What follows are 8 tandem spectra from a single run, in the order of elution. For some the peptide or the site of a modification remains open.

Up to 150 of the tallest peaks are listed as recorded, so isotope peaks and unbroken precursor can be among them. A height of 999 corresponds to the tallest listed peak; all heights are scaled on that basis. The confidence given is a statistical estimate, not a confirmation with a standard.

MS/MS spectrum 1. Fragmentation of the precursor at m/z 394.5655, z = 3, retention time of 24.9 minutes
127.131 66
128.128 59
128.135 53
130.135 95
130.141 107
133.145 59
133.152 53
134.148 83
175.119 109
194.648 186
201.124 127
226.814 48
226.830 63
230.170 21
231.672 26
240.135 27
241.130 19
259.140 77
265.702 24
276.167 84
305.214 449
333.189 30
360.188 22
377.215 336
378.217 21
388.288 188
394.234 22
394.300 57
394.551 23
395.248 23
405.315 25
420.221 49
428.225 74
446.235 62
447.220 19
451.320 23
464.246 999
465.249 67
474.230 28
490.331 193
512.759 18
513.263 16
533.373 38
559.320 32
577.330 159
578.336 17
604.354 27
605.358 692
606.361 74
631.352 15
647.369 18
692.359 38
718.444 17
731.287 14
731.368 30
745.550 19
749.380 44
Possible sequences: {"K(+304.21)GDLSTTR": "98%"}
Mods: a TMTpro tag on K1
Elemental formula: C43[13C]7H89N13[15N]2O17
Matched intensity: 80%
Protein's organism: Bdellovibrio bacteriovorus
Peak identities: 127.131 = reporter ion, 128.128 = reporter ion, 128.135 = reporter ion, 130.135 = reporter ion, 130.141 = reporter ion, 133.145 = reporter ion, 133.152 = reporter ion, 134.148 = reporter ion, 175.119 = y1, 201.124 = int LS, 259.140 = y2-NH3, 276.167 = y2, 305.214 = cleaved tag, 360.188 = y3-NH3, 377.215 = y3, 378.217 = y3 isotope, 405.315 = a1, 446.235 = y4-H2O, 447.220 = y4-NH3, 464.246 = y4, 465.249 = y4 isotope, 490.331 = b2, 559.320 = y5-H2O, 577.330 = y5, 578.336 = y5 isotope, 605.358 = b3, 606.361 = b3 isotope, 692.359 = y6, 718.444 = b4, 731.368 = y7-H2O, 749.380 = y7

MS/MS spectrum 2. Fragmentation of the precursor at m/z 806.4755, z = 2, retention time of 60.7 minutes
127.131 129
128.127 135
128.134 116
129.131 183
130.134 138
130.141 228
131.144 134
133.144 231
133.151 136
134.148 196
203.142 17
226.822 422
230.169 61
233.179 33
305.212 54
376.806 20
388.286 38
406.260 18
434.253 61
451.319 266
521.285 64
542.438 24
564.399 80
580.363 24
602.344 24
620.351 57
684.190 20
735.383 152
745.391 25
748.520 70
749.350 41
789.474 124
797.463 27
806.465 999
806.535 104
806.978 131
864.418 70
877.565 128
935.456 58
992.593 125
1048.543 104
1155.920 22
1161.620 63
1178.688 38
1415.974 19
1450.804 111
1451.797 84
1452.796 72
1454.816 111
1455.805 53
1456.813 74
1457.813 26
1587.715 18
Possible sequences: {"(+304.21)-ESVN(+0.98)EALIK(+304.21)": "99%"}
Mods: a TMTpro tag on the N-terminus, deamidation on N4 and a TMTpro tag on K9
Elemental formula: C59[13C]14H124N12[15N]4O23
Matched intensity: 71%
Protein's organism: Bdellovibrio bacteriovorus
Peak identities: 127.131 = reporter ion, 128.127 = reporter ion, 128.134 = reporter ion, 129.131 = reporter ion, 130.134 = reporter ion, 130.141 = reporter ion, 131.144 = reporter ion, 133.144 = reporter ion, 133.151 = reporter ion, 134.148 = reporter ion, 305.212 = cleaved tag, 406.260 = a1, 434.253 = b1, 451.319 = y1, 521.285 = b2, 564.399 = y2, 602.344 = b3-H2O, 620.351 = b3, 735.383 = b4, 748.520 = y4, 797.463 = p-H2O++, 806.465 = p++, 864.418 = b5, 877.565 = y5, 935.456 = b6, 992.593 = y6, 1048.543 = b7, 1161.620 = b8, 1178.688 = y8

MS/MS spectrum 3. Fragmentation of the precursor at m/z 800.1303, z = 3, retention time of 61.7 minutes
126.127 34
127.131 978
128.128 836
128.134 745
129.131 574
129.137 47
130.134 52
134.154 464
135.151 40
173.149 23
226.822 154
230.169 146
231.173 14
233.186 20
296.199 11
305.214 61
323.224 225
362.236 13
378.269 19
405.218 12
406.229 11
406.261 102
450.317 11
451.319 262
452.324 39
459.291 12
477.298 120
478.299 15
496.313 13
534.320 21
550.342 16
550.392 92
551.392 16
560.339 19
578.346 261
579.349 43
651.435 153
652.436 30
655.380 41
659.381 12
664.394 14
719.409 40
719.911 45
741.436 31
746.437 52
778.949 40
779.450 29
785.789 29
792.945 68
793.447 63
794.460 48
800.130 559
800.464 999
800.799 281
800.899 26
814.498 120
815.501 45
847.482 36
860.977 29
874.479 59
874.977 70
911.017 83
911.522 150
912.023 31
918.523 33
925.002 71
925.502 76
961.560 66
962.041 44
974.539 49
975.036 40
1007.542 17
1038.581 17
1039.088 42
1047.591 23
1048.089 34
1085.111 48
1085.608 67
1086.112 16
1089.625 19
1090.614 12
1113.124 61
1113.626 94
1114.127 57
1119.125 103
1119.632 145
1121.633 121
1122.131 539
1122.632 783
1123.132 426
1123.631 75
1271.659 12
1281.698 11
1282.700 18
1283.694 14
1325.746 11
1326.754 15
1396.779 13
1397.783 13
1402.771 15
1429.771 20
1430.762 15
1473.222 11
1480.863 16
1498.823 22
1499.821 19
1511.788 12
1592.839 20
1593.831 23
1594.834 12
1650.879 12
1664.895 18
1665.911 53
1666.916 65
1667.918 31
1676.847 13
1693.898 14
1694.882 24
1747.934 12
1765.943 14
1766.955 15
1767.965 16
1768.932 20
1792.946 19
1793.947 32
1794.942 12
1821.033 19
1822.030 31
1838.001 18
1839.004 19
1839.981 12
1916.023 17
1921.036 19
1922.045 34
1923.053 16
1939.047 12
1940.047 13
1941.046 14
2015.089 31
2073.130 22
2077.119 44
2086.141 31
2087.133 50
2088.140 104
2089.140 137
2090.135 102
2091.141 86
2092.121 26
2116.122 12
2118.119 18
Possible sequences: no reliable match

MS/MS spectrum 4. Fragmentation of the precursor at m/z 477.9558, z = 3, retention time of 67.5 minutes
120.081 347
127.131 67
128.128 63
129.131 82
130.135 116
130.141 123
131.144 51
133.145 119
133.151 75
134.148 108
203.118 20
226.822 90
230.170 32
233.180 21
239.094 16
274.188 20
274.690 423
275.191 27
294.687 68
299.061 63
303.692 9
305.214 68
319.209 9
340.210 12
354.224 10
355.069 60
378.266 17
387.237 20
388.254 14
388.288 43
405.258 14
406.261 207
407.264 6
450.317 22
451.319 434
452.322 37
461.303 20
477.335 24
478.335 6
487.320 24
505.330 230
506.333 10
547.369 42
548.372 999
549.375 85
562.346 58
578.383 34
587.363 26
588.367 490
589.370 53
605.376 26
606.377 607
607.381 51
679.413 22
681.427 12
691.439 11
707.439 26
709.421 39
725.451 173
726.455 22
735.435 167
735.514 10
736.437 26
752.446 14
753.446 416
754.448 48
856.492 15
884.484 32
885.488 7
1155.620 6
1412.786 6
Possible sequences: {"(+304.21)-TVTFMPK(+304.21)": "99%"}
Mods: a TMTpro tag on the N-terminus and a TMTpro tag on K7
Elemental formula: C54[13C]14H112N10[15N]4O16S
Matched intensity: 87%
Protein's organism: Bdellovibrio bacteriovorus
Peak identities: 120.081 = F immonium, 127.131 = reporter ion, 128.128 = reporter ion, 129.131 = reporter ion, 130.135 = reporter ion, 130.141 = reporter ion, 131.144 = reporter ion, 133.145 = reporter ion, 133.151 = reporter ion, 134.148 = reporter ion, 274.690 = y2++, 275.191 = y2++ isotope, 305.214 = cleaved tag, 340.210 = y3++, 378.266 = a1, 406.261 = b1, 407.264 = b1 isotope, 451.319 = y1, 452.322 = y1 isotope, 487.320 = b2-H2O, 505.330 = b2, 506.333 = b2 isotope, 548.372 = y2, 549.375 = y2 isotope, 578.383 = a3, 588.367 = b3-H2O, 589.370 = b3-H2O isotope, 606.377 = b3, 607.381 = b3 isotope, 679.413 = y3, 725.451 = a4, 726.455 = a4 isotope, 735.435 = b4-H2O, 736.437 = b4-H2O isotope, 753.446 = b4, 754.448 = b4 isotope, 856.492 = a5, 884.484 = b5, 885.488 = b5 isotope

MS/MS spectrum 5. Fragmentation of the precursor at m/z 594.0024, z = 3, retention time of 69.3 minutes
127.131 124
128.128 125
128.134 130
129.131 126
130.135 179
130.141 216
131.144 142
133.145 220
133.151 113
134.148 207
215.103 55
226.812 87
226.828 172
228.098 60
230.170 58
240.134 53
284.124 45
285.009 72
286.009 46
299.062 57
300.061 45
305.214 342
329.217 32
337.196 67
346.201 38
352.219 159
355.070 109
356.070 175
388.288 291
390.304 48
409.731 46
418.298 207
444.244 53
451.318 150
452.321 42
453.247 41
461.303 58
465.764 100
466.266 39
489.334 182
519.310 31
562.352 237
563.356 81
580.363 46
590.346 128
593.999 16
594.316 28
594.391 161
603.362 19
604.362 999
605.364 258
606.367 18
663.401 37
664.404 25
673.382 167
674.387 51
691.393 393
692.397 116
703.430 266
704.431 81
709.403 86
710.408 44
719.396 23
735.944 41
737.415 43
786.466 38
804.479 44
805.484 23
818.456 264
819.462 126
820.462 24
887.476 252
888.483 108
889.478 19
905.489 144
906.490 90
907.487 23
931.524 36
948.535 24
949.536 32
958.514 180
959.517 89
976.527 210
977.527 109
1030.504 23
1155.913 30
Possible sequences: unknown

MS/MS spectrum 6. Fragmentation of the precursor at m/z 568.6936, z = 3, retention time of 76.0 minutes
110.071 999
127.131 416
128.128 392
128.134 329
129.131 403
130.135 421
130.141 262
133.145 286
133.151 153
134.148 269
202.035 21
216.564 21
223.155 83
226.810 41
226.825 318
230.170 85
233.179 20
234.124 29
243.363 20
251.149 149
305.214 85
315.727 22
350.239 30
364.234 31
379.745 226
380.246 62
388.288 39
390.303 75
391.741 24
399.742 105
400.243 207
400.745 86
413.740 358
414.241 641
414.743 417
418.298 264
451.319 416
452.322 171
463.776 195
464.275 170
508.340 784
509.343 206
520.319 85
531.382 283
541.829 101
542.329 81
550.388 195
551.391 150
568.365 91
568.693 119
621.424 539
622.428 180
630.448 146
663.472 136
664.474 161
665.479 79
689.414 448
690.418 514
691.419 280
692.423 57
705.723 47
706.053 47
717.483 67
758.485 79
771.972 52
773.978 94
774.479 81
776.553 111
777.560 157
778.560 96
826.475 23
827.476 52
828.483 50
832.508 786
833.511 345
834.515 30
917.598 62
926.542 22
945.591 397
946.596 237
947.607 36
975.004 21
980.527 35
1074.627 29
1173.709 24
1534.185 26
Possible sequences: {"(+304.21)-IIVSDLHLGK(+304.21) isolated at M+1": "99%"}
Mods: a TMTpro tag on the N-terminus and a TMTpro tag on K10
Elemental formula: C66[13C]14H137N15[15N]4O20
Matched intensity: 62%
Protein's organism: Bdellovibrio bacteriovorus
Peak identities: 110.071 = H immonium, 127.131 = reporter ion, 128.128 = reporter ion, 128.134 = reporter ion, 129.131 = reporter ion, 130.135 = reporter ion, 130.141 = reporter ion, 133.145 = reporter ion, 133.151 = reporter ion, 134.148 = reporter ion, 223.155 = int LH-CO, 251.149 = int LH, 305.214 = cleaved tag, 364.234 = int LHL, 379.745 = y4++, 380.246 = y4++ isotope, 390.303 = a1, 418.298 = b1, 451.319 = y1, 452.322 = y1 isotope, 508.340 = y2, 509.343 = y2 isotope, 531.382 = b2, 541.829 = b7++, 542.329 = b7++ isotope, 568.365 = p+++, 621.424 = y3, 622.428 = y3 isotope, 630.448 = b3, 717.483 = b4, 758.485 = y4, 832.508 = b5, 833.511 = b5 isotope, 834.515 = b5 2nd isotope, 917.598 = a6, 945.591 = b6, 946.596 = b6 isotope, 947.607 = b6 2nd isotope

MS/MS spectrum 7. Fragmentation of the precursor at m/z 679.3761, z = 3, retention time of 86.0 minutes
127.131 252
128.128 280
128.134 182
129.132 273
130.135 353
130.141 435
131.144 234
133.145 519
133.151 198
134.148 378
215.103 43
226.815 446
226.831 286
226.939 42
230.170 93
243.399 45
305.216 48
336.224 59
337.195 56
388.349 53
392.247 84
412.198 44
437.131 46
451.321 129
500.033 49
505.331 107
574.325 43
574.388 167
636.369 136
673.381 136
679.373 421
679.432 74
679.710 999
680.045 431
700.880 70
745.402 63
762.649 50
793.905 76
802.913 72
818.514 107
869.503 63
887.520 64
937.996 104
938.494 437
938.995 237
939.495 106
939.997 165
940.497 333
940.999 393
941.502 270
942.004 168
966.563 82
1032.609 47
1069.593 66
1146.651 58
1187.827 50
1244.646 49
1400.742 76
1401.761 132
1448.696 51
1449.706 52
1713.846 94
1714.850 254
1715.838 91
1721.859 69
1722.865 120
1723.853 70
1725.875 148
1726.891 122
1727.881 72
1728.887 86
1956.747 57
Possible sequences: {"(+304.21)-SIMPAYPWLAEK(+304.21) and a sodium ion in place of a proton (+21.982 Da), position not fixed by the fragments": "90%"}
Protein's organism: Bdellovibrio bacteriovorus
Peak identities: 127.131 = reporter ion, 128.128 = reporter ion, 128.134 = reporter ion, 129.132 = reporter ion, 130.135 = reporter ion, 130.141 = reporter ion, 131.144 = reporter ion, 133.145 = reporter ion, 133.151 = reporter ion, 134.148 = reporter ion, 305.216 = cleaved tag, 337.195 = y3++, 392.247 = b1, 451.321 = y1, 505.331 = b2, 636.369 = b3, 673.381 = y3, 679.373 = p+++, 679.710 = p+++ isotope, 680.045 = p+++ 2nd isotope, 700.880 = y9++, 1069.593 = y6, 1400.742 = y9

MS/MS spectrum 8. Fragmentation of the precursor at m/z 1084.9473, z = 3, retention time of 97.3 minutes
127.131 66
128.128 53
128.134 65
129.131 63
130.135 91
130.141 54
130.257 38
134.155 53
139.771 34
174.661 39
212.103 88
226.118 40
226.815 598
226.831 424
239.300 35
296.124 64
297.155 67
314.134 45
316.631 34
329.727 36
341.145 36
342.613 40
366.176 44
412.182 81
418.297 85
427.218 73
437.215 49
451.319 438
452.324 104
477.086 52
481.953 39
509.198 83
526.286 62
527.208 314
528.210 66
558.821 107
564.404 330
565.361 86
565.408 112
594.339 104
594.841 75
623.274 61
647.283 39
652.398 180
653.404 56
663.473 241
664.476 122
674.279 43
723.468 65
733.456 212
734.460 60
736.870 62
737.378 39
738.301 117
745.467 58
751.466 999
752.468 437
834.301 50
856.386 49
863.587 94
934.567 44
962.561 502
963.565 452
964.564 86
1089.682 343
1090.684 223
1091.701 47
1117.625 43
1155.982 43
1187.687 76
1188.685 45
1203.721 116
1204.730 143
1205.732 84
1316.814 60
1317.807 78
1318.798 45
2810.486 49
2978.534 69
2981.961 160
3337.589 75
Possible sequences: {"(+304.21)-LFSVPNPGAADDFLSVINPESLVIK(+304.21) isolated at M+2": "99%"}
Mods: a TMTpro tag on the N-terminus and a TMTpro tag on K25
Elemental formula: C138[13C]14H242N30[15N]4O43
Matched intensity: 71%
Peak identities: 127.131 = reporter ion, 128.128 = reporter ion, 128.134 = reporter ion, 129.131 = reporter ion, 130.135 = reporter ion, 130.141 = reporter ion, 134.155 = reporter ion, 212.103 = int PN, 226.118 = int PGA, 296.124 = int PES-H2O, 297.155 = int PGAA, 314.134 = int PES, 341.145 = int NPE, 366.176 = int PNPG, 412.182 = int PGAAD, 418.297 = b1, 427.218 = int PESL, 437.215 = int PNPGA, 451.319 = y1, 452.324 = y1 isotope, 526.286 = int PESLV, 527.208 = int PGAADD, 528.210 = int PGAADD isotope, 564.404 = y2, 565.361 = b2, 565.408 = y2 isotope, 652.398 = b3, 653.404 = b3 isotope, 663.473 = y3, 664.476 = y3 isotope, 723.468 = a4, 733.456 = b4-H2O, 734.460 = b4-H2O isotope, 751.466 = b4, 752.468 = b4 isotope, 863.587 = y5, 934.567 = a6, 962.561 = b6, 963.565 = b6 isotope, 964.564 = b6 2nd isotope, 1089.682 = y7, 1090.684 = y7 isotope, 1203.721 = y8, 1204.730 = y8 isotope, 1205.732 = y8 2nd isotope, 1316.814 = y9, 1317.807 = y9 isotope

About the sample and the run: The digestion used trypsin. The data come from Orbitrap Fusion Lumos.